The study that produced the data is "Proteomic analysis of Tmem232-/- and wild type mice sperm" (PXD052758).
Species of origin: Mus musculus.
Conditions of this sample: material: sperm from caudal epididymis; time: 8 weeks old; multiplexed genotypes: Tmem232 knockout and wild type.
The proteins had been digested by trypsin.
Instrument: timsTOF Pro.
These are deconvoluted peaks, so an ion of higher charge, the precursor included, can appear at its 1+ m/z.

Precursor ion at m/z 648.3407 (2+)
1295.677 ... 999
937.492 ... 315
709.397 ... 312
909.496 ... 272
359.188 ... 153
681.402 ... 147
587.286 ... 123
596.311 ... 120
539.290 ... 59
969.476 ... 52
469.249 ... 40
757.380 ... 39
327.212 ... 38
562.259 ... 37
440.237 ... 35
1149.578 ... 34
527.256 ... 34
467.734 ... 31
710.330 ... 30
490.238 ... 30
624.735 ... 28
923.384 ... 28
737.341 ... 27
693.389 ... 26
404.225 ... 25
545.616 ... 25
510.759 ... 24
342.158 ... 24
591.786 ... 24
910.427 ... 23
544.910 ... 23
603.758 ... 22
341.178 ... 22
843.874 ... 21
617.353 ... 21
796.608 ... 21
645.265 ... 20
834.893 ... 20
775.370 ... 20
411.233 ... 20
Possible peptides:
* LGRPDGIPMPDK (confidence 0.99)
Molecular formula: C56H94N16O17S | Calculated mass: 1294.6704 Da | Matched intensity: 82% | Backbone bonds with an ion: 7 of 11 | Observed mass: 1294.667 Da | Order not fixed by the main ion series: L1-R3, P4-D5, P10-D11
Peak annotations:
| m/z | ion |
|---|---|
| 359.188 | y3 |
| 490.238 | y4 |
| 587.286 | y5 |
| 757.380 | y7 |
| 969.476 | y9 |
| 327.212 | b3 |
| 539.290 | b5 |
| 596.311 | b6 |
| 709.397 | b7 |
| 937.492 | b9 |
| 469.249 | b9^2 |
| 1149.578 | b11 |
| 341.178 | y3-18 |
| 681.402 | a7 |
| 909.496 | a9 |
| 1295.677 | p |